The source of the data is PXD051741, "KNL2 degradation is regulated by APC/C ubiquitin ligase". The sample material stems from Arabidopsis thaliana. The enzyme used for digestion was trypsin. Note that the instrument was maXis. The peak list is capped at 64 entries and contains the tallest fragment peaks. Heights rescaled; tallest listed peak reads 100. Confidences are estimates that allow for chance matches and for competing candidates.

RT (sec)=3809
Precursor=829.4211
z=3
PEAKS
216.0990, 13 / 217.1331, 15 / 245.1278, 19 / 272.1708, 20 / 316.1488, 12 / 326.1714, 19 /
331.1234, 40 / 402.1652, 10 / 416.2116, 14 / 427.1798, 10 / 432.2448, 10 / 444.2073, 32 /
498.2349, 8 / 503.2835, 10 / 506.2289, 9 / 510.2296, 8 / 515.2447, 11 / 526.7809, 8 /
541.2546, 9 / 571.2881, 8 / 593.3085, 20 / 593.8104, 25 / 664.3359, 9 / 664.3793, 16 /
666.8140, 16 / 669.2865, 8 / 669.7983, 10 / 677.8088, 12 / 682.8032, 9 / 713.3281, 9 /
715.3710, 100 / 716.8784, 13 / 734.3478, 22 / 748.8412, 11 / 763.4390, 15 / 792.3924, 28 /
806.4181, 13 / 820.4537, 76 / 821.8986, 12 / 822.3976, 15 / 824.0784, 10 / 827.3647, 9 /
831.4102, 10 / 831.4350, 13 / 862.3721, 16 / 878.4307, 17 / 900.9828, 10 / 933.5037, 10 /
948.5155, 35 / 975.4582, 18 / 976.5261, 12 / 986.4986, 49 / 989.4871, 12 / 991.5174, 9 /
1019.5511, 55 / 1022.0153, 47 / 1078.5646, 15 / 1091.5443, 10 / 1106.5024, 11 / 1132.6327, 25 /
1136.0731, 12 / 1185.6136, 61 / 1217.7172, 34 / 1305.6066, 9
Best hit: TNDLAGDGTTTSVVLAQGFIAEGVK plus a sodium ion in place of a proton (+21.982 Da), site not determined [40%]
Peak assignments:
b2: 216.0990
b3: 331.1234
a4: 416.2116
b4-NH3: 427.1798
y4: 432.2448
b4: 444.2073
y5: 503.2835
b5: 515.2447
y7: 763.4390
y8: 820.4537
y9: 948.5155
y20²⁺: 986.4986
y10: 1019.5511
y21²⁺: 1022.0153
y22²⁺: 1078.5646
y11: 1132.6327
y23²⁺: 1136.0731